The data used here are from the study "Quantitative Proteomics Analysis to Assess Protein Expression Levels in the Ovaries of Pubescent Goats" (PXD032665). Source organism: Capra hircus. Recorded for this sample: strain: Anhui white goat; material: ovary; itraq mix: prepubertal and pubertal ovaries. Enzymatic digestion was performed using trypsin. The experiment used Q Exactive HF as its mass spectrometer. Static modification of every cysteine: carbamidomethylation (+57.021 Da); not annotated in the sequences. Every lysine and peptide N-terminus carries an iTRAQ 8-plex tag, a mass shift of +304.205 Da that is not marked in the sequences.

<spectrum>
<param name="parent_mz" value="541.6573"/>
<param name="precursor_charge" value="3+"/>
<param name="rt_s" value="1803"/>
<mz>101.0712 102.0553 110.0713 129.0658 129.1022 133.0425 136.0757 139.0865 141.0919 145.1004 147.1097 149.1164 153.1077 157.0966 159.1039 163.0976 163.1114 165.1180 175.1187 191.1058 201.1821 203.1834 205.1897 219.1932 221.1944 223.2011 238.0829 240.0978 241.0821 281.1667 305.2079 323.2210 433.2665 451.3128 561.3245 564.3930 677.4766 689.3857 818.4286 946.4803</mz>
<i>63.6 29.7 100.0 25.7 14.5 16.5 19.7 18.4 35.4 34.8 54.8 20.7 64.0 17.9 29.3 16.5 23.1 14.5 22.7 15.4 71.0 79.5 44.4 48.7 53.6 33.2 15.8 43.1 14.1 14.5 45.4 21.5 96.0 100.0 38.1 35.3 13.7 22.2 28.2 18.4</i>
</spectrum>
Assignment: QQQEQLLK (0.99)
Calculated monoisotopic mass: 1621.9613 Da
Error: -6.9 ppm
Explained intensity: 33%
Order not fixed by the main ion series: none
Fragment annotation: y1 at 451.31; b1 at 433.27; imm. Q at 101.07; intact tag at 305.21; b2 at 561.32; y2 at 564.39; imm. E at 102.06; b4 at 818.43; b3 at 689.39; b5 at 946.48; y3 at 677.48